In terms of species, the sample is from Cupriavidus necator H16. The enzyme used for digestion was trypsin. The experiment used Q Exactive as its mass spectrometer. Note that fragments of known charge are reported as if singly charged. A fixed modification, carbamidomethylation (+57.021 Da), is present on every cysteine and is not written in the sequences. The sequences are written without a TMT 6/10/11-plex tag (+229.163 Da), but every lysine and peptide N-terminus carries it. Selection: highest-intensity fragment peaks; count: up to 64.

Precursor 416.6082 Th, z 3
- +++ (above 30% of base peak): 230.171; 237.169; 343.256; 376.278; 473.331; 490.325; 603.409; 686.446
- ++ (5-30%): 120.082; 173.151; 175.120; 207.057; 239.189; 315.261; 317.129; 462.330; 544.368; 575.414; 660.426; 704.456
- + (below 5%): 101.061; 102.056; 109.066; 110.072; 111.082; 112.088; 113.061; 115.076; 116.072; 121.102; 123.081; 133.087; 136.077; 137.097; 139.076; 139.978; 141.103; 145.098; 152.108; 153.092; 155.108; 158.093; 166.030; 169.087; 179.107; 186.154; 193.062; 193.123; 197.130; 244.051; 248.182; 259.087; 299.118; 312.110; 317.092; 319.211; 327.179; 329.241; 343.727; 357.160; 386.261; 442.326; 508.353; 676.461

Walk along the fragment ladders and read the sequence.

Charge 3+ and m/z 416.6082 put the neutral mass of the precursor at 1246.803 Da.

The y-ion series, read from the C-terminus, with a start of 19.018 (water plus a proton):
y1 376.278: +357.260 = K(+229.16)
y2 473.331: +97.053 = P
y3 544.368: +71.037 = A
Whole peptide (MH+) minus the last y ion: 703.44 = an open gap

The b-ion series, read from the N-terminus, with a start of 1.007 (one proton):
b1 343.256: +342.249 = L/I with the terminal +229.16
b2 490.325: +147.069 = F
b3 603.409: +113.084 = L/I
b4 704.456: +101.047 = T
Subtract the last b ion from the whole peptide (MH+, less water): 525.34 = an open gap

The spectrum is assigned to LFLTAPK, calculated mass 1246.805 Da. The masses do not tell L from I, so that choice is not read from the ladders.

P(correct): 0.99
Fragment matches: imm F (120.082) | intact tag (230.171) | y2++ (237.169) | a1 (315.261) | b1 (343.256) | y1 (376.278) | a2 (462.330) | y2 (473.331) | b2 (490.325) | y3 (544.368) | a3 (575.414) | b3 (603.409) | a4 (676.461) | b4-H2O (686.446) | b4 (704.456)